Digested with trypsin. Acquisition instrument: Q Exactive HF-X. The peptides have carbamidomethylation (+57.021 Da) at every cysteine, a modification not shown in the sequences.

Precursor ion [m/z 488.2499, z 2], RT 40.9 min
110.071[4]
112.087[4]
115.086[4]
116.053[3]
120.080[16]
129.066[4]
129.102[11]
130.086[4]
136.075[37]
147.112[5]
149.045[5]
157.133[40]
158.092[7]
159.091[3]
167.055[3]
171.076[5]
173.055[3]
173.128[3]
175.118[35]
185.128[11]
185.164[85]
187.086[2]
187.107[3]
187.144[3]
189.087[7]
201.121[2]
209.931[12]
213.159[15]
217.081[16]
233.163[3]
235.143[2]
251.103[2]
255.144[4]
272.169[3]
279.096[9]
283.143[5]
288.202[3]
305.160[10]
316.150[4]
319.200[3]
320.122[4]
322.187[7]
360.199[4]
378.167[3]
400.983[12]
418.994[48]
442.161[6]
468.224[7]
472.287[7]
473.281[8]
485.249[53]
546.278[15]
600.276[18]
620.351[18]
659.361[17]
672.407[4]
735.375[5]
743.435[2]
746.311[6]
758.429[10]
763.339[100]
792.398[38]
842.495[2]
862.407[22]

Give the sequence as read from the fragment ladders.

Precursor neutral mass is 974.485 Da (m/z 488.2499, charge state 2+).

y ions, from the C-terminus, starting at water plus a proton (19.018):
y1 175.118: +156.100 = R
y2 322.187: +147.069 = F
y3 485.249: +163.062 = Y
y4 600.276: +115.027 = D
y5 763.339: +163.063 = Y
y6 862.407: +99.068 = V
What remains between the final y ion and the whole peptide (MH+)? 113.09 = L/I

The match is the peptide IVYDYFR. Its calculated mass is 974.486 Da. The ladders do not distinguish L from I.

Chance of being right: 0.99
Fragment assignments:
immonium R-NH3 112.087
immonium F 120.080
immonium Y 136.075
y1-NH3 158.092
y1 175.118
a2 185.164
b2 213.159
int YD-CO 251.103
int YD 279.096
y2-NH3 305.160
y2 322.187
int VYD 378.167
int YDY 442.161
y3-NH3 468.224
y3 485.249
y4 600.276
y5-NH3 746.311
y5 763.339
y6 862.407